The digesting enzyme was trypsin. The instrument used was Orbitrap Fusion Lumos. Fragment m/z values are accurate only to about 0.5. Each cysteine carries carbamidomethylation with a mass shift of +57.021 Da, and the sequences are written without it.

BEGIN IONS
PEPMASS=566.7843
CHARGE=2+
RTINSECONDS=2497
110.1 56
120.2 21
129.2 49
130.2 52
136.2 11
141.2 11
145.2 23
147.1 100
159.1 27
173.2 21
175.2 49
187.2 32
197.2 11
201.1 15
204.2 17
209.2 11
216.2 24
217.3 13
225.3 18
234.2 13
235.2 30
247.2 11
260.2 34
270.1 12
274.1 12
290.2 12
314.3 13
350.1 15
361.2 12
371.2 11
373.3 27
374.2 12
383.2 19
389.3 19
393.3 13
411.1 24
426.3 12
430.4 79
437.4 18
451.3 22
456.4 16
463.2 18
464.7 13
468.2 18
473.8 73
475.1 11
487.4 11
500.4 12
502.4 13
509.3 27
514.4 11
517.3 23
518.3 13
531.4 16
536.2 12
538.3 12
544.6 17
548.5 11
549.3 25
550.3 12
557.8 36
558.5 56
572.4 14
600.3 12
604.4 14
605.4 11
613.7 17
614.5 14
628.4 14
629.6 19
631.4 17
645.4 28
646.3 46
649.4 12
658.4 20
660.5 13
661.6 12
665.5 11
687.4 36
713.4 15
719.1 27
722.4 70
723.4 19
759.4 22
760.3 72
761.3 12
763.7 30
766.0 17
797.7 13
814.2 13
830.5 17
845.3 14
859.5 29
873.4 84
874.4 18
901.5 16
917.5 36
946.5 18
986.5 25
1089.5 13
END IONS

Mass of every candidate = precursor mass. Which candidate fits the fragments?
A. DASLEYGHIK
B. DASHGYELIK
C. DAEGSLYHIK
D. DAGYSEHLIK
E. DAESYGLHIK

Answer: B, DASHGYELIK.

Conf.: secure, 99%
Interpreted peaks: y1 at 147.1; b8 at 873.4; y7^2 at 430.4; y8^2 at 473.8; b7 at 760.3; y6 at 722.4; immonium H at 110.1; y1-NH3 at 130.2; y1-H2O at 129.2; parent-H2O^2 at 557.8; y2 at 260.2; b2 at 187.2; y7 at 859.5; y9^2 at 509.3; a2 at 159.1; y3 at 373.3; b9 at 986.5; b4 at 411.1; a4 at 383.2; y6 iso1 at 723.4; b5 at 468.2; b8 iso1 at 874.4; y8 at 946.5; y4 at 502.4; b3 at 274.1; b7 iso1 at 761.3; y5 at 665.5; immonium Y at 136.2